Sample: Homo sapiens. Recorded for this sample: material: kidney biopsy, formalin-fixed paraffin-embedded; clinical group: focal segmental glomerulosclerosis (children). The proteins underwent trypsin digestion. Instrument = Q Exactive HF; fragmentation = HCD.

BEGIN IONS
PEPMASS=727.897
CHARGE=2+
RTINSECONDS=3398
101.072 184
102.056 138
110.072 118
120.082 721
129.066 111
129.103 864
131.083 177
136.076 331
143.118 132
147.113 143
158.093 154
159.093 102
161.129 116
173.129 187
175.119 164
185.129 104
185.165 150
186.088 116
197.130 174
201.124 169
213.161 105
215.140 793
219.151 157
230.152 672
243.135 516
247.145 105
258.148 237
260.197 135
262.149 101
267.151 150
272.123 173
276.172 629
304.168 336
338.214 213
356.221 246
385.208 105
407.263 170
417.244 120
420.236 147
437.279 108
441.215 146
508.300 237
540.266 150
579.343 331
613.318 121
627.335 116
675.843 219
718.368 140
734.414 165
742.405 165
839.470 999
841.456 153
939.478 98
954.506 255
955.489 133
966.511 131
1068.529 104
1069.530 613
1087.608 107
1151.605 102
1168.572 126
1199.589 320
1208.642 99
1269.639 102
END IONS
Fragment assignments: nothing assigned
Matches: no peptide assigned
Neutral mass: 1453.779 Da